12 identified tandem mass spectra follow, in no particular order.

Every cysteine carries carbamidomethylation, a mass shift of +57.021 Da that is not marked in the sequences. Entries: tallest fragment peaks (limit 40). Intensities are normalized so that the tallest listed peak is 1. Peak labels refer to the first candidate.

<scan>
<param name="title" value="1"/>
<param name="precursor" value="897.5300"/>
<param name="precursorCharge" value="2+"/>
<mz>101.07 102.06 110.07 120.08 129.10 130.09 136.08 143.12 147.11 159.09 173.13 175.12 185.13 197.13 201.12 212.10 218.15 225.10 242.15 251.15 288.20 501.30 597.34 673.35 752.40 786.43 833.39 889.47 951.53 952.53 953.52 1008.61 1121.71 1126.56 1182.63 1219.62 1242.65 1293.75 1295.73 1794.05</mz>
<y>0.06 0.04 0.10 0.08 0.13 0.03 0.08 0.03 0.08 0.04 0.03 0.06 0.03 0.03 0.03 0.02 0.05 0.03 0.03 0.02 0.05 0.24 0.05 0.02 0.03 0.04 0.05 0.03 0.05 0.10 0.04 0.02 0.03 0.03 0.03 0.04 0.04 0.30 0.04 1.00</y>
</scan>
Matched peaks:
ion	m/z
y1	147.11
y2	218.15
y5	501.30
y7	673.35
y8	786.43
b9	1008.61
b10	1121.71
b12	1293.75
y1-H2O	129.10
y1-NH3	130.09
y2-NH3	201.12
parent	1794.05
Rank 1: IRGDINILLIGDPSVAK 0.90
Matched intensity: 61%
Source protein: DNA replication licensing factor MCM3 (MCM3, Q5ZMN2)
Residues: 336-352
Protein's organism: Gallus gallus

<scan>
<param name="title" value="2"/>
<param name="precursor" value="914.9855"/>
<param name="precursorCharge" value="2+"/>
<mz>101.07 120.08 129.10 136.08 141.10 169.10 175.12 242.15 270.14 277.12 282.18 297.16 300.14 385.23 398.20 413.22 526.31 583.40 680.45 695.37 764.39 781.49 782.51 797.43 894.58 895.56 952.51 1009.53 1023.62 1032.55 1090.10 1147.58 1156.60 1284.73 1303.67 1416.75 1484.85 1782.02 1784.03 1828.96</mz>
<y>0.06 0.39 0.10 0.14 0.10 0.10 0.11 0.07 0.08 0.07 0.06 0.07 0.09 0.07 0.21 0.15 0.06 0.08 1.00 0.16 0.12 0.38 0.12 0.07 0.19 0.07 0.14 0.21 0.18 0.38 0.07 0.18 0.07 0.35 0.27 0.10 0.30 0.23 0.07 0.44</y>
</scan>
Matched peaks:
ion	m/z
y1	175.12
y9	1032.55
y10	1147.58
y12	1303.67
y13	1416.75
b3	282.18
b4	413.22
b5	526.31
b8	797.43
a4	385.23
parent	1828.96
int. PAM	300.14
imm(Q)	101.07
imm(F)	120.08
Rank 1: IPAMLGVDPFQSTPSLR 0.90
Matched intensity: 34%

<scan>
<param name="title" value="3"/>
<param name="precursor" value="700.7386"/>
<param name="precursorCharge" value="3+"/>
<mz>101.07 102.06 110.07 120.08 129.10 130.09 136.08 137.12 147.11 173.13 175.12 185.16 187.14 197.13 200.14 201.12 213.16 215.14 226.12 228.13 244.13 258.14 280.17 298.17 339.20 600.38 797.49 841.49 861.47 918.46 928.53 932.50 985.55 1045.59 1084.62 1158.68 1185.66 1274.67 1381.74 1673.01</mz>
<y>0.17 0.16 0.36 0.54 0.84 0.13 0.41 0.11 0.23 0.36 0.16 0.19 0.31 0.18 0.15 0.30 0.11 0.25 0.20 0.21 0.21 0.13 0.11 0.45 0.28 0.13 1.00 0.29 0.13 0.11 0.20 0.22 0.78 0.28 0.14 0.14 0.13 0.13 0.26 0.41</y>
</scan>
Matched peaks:
ion	m/z
y1	147.11
y5	600.38
y14	1673.01
b2	228.13
b11	1274.67
y1-H2O	129.10
y1-NH3	130.09
y2-H2O	244.13
y16-NH3 2+	928.53
y17-NH3 2+	985.55
a2	200.14
imm(E)	102.06
imm(H)	110.07
Rank 1: INAEPEKELIHLLPIKDK 0.90
Matched intensity: 36%

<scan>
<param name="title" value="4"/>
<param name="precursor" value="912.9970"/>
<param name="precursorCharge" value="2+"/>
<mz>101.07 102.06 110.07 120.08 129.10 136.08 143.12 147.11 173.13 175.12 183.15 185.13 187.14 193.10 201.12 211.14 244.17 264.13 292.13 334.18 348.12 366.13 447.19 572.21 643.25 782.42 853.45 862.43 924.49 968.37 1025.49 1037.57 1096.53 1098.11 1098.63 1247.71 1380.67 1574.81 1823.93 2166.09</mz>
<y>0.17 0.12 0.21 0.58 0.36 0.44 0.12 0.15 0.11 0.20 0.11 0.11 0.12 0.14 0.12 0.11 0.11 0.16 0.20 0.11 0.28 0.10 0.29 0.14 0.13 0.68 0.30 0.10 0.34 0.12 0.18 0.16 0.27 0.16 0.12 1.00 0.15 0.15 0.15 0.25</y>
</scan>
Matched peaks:
ion	m/z
y1	175.12
y7	782.42
y8	853.45
y9	924.49
y10	1037.57
y12	1247.71
b3	366.13
b3-H2O	348.12
b4-H2O	447.19
int. LP-CO	183.15
int. LA	185.13
int. LP	211.14
imm(Q)	101.07
imm(E)	102.06
imm(Y)	136.08
Rank 1: DYSVLPLLAAPPQVGER 0.90
Matched intensity: 50%
Source protein: Coilin (COIL, A0A8V1APB5)
Residues: 480-496
Protein's organism: Gallus gallus

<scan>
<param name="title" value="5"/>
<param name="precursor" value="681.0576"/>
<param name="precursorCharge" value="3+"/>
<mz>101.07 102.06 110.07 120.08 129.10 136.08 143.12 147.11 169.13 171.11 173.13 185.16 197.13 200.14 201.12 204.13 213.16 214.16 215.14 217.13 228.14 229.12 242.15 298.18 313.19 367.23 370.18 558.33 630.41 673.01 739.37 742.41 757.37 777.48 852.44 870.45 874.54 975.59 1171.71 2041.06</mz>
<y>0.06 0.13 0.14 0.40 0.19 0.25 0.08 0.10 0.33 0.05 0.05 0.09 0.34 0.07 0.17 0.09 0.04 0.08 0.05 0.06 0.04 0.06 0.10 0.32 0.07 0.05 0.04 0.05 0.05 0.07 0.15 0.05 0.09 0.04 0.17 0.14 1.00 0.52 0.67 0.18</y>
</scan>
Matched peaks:
ion	m/z
y1	147.11
y2	204.13
y6	630.41
y7	777.48
y8	874.54
y9	975.59
y11	1171.71
b2	242.15
b3	313.19
b7	757.37
b8	870.45
y1-H2O	129.10
y14-NH3 2+	742.41
b7-H2O	739.37
b8-H2O	852.44
a1	101.07
a2	214.16
int. AV-CO	143.12
int. PV-CO	169.13
int. AV	171.11
int. SL-CO	173.13
int. PV	197.13
int. SL	201.12
int. VE	229.12
int. SLP	298.18
int. PFSLL	558.33
imm(E)	102.06
imm(F)	120.08
Rank 1: QLAVEESLPVTPFSLLLGK 0.99
Matched intensity: 84%
Source protein: WD repeat domain 75 (WDR75, A0A8V0YHC2)
Residues: 706-724
Protein's organism: Gallus gallus

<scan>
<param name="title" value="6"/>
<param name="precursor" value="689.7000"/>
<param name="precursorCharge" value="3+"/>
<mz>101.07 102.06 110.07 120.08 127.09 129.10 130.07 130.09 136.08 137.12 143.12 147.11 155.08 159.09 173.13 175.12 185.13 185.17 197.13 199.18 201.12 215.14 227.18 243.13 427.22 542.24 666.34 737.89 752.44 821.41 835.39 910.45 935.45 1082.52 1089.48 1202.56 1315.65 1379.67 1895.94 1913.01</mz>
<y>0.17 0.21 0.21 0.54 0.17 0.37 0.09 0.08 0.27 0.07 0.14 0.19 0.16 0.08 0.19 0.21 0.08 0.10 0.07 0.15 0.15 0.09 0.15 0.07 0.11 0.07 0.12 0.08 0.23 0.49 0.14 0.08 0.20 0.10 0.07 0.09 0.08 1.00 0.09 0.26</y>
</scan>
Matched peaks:
ion	m/z
y1	147.11
y6	752.44
y17	1913.01
b2	155.08
b11	1089.48
b12	1202.56
b13	1315.65
y1-H2O	129.10
y1-NH3	130.09
a2	127.09
imm(Q)	101.07
imm(H)	110.07
imm(F)	120.08
Rank 1: GPSSQAMHVGHLIPFLFTK 0.90
Matched intensity: 36%
Source protein: Tryptophan--tRNA ligase, cytoplasmic (WARS, E1C2Z5)
Residues: 166-184
Protein's organism: Gallus gallus

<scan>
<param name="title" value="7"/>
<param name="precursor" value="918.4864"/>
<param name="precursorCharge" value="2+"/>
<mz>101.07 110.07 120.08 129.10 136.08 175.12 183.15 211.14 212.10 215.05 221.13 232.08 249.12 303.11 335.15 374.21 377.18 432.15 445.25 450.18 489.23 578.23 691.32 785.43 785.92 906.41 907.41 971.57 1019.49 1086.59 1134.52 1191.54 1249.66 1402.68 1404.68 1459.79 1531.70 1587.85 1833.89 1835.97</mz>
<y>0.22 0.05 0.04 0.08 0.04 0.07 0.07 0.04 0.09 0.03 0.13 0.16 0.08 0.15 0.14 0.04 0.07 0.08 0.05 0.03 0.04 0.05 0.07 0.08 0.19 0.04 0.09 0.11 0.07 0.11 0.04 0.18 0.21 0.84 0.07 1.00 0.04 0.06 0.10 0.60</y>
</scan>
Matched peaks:
ion	m/z
y1	175.12
y3	374.21
y4	445.25
y9	971.57
y10	1086.59
y11	1249.66
y13	1459.79
y14	1587.85
b2	249.12
b3	377.18
y14-H2O 2+	785.43
y14-NH3 2+	785.92
a2	221.13
parent	1835.97
int. PI-CO	183.15
int. PI	211.14
int. PIYD	489.23
imm(Q)	101.07
imm(F)	120.08
imm(Y)	136.08
Rank 1: TFQPIYDGKDLIAQAR 0.99
Matched intensity: 58%
Source protein: Nucleolar RNA helicase 2 (LOC423693, A0A8V0ZTR5)
Residues: 151-166
Protein's organism: Gallus gallus

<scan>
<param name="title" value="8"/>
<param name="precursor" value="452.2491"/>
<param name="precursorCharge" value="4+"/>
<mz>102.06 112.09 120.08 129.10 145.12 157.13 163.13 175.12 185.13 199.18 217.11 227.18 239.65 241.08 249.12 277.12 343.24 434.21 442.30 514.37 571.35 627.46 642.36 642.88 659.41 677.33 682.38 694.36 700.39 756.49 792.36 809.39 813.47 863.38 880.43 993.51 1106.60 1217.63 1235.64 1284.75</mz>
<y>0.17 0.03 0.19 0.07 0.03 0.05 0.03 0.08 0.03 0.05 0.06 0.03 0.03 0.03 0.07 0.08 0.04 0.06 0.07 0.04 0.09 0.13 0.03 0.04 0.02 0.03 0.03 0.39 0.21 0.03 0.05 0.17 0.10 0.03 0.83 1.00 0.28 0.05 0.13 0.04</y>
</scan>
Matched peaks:
ion	m/z
y1	175.12
y3 2+	239.65
y5	694.36
y6	809.39
y7	880.43
y8	993.51
y9	1106.60
y10	1235.64
b3	343.24
b4	442.30
b5	571.35
b6	700.39
b7	813.47
y5-NH3	677.33
y6-NH3	792.36
y10-H2O	1217.63
b6-H2O	682.38
int. LA-CO	157.13
int. LA	185.13
int. LL-CO	199.18
int. LL	227.18
int. EF-CO	249.12
int. EF	277.12
imm(E)	102.06
imm(R-NH3)	112.09
imm(F)	120.08
Rank 1: KTIVEELLADSEFRR 0.99
Matched intensity: 87%
Source protein: Deoxynucleotidyltransferase terminal interacting protein 2 (DNTTIP2, A0A8V0ZY18)
Residues: 754-768
Protein's organism: Gallus gallus

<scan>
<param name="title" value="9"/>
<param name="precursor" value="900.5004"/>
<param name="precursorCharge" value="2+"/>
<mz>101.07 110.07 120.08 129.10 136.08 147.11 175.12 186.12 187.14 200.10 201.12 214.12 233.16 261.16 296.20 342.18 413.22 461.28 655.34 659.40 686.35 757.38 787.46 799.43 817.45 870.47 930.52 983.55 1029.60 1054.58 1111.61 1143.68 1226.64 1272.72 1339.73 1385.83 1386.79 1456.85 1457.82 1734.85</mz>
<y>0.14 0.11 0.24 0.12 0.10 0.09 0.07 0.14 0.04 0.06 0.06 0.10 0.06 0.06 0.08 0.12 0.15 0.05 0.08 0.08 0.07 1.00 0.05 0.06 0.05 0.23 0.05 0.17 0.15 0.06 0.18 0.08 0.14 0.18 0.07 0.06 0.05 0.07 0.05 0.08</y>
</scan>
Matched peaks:
ion	m/z
y1	175.12
y7	757.38
y8	870.47
y9	983.55
y10	1054.58
y11	1111.61
y12	1226.64
y13	1339.73
b2	201.12
b4	461.28
b8	817.45
b9	930.52
b3-H2O	296.20
b8-H2O	799.43
int. LF-CO	233.16
int. LF	261.16
imm(F)	120.08
Rank 1: LSLFLDGALLPPTESAR 0.99
Matched intensity: 54%
Source protein: Coilin (COIL, A0A8V1APB5)
Residues: 59-75
Protein's organism: Gallus gallus

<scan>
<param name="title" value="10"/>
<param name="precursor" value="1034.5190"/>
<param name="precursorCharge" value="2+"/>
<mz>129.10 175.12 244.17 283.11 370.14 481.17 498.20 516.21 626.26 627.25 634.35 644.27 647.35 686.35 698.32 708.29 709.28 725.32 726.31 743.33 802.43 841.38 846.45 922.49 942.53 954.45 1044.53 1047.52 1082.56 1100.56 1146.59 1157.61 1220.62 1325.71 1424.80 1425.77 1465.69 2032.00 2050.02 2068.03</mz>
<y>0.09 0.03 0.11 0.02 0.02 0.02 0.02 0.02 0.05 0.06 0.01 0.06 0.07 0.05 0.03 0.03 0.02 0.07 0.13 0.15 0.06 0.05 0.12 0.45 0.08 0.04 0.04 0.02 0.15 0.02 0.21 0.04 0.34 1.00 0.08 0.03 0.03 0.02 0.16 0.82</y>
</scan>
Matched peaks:
ion	m/z
y2	244.17
y8	942.53
y11	1157.61
y13	1325.71
y14	1424.80
b5	516.21
b6	644.27
b7	743.33
y1-H2O	129.10
b3-H2O	283.11
b4-H2O	370.14
b5-H2O	498.20
b6-H2O	626.26
b6-NH3	627.25
b7-H2O	725.32
b7-NH3	726.31
parent	2068.03
Rank 1: EGNSQQVPAGTGDENVLKPK 0.90
Matched intensity: 58%
Source protein: RNA exonuclease 4 (REXO4, A0A8V1AHV0)
Residues: 87-106
Protein's organism: Gallus gallus

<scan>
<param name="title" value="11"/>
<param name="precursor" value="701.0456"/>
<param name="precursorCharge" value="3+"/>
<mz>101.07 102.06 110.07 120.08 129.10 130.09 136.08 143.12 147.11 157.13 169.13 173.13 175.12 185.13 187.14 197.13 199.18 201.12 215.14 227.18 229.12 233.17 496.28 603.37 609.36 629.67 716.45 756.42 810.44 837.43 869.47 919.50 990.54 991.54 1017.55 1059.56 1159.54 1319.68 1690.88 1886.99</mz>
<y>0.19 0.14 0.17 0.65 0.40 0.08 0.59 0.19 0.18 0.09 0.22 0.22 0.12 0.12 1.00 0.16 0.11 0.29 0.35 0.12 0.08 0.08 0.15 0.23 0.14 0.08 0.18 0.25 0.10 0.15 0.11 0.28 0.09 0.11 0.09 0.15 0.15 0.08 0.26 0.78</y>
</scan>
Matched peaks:
ion	m/z
y1	147.11
y4	496.28
y5	609.36
y6	756.42
y7	919.50
y8	990.54
y11	1319.68
y14	1690.88
y16	1886.99
y16 3+	629.67
b2	215.14
y1-H2O	129.10
y1-NH3	130.09
y14-NH3 2+	837.43
y17-H2O 2+	991.54
b2-H2O	197.13
a2	187.14
int. LA-CO	157.13
int. LA	185.13
imm(E)	102.06
imm(F)	120.08
imm(Y)	136.08
Rank 1: TIPVNEKDTLAYFIYSVK 0.99
Matched intensity: 69%
Source protein: Sin3A associated protein 30 (SAP30, A0A8V0XEU3)
Residues: 193-210
Protein's organism: Gallus gallus

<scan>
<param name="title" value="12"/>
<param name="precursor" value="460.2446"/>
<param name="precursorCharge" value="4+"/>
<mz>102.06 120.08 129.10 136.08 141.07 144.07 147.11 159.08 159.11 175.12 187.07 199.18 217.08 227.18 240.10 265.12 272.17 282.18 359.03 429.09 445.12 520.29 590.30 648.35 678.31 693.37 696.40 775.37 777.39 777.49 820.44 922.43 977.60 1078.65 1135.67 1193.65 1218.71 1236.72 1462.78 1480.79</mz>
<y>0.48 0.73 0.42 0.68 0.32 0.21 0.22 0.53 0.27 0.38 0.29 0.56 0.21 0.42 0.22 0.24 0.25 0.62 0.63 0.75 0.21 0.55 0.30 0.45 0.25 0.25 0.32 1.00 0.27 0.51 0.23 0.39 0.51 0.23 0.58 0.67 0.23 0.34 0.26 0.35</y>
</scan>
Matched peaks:
ion	m/z
y1	175.12
y2	272.17
y6	777.49
y8	977.60
y9	1078.65
y10	1135.67
y11	1236.72
y13	1480.79
y11-H2O	1218.71
y13-H2O	1462.78
imm(E)	102.06
Rank 1: GNSVDETGTSLIHVRPR 0.99
Matched intensity: 25%
Source protein: Shugoshin 1 (SGO1, A0A8V0XA15)
Residues: 456-472
Protein's organism: Gallus gallus

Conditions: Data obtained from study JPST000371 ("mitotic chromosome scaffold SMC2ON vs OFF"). Taxonomy: Gallus gallus. Peptides were generated by digestion with trypsin. These spectra were measured on LTQ Orbitrap Velos.